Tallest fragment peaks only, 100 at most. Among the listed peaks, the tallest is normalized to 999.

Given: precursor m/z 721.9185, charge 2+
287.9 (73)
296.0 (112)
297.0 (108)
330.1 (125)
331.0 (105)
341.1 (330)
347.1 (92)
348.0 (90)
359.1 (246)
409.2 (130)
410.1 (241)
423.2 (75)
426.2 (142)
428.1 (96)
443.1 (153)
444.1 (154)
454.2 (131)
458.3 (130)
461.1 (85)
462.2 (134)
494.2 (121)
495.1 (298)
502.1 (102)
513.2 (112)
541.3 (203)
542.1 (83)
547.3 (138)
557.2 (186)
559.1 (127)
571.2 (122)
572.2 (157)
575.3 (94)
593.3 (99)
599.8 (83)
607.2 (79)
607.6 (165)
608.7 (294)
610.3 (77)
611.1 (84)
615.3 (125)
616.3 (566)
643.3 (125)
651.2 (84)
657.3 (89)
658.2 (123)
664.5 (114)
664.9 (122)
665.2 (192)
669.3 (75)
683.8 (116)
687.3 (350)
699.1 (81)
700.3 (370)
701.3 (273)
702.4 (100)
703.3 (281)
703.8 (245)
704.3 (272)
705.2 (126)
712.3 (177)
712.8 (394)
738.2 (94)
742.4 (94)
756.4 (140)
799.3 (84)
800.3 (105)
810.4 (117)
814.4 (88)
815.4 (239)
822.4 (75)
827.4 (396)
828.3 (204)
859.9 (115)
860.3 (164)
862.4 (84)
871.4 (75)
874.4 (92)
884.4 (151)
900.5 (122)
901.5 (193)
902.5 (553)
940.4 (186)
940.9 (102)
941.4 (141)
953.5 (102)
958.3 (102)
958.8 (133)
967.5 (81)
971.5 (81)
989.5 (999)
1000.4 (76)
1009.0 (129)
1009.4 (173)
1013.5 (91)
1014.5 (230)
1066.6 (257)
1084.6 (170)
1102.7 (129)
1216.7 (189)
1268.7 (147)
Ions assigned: y2+ (287.9), y3+ (359.1), y4+ (458.3), y6+ (616.3), y7+ (687.3), y8+ (815.4), y9+ (902.5), y10+ (989.5), y11+ (1102.7), y12+ (1216.7), b3+ (341.1), b4+ (454.2), b5+ (541.3), b7+ (756.4), b8+ (827.4), b9+ (884.4), b11+ (1084.6), b13+ (1268.7), y7-H2O+ (669.3), b6-H2O+ (610.3), a4+ (426.2), prec-H2O++ (712.8), b5+ isotope (542.1), b8+ isotope (828.3)
Leading candidate: IINISSQAGTVALR (very high)
Error: -2.0 ppm
Explained intensity: 37%
Order not shown by the fragments: none

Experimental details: Sample origin: Rhizobium cf. leguminosarum. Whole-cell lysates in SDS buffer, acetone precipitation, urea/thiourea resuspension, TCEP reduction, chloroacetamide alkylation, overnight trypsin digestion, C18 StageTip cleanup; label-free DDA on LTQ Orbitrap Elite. Sample conditions: material: whole cell lysate; treatment: sulfoquinovose. The digest was prepared with trypsin. Setup: LTQ Orbitrap Elite, CID. Fragment tolerance: 0.5 m/z.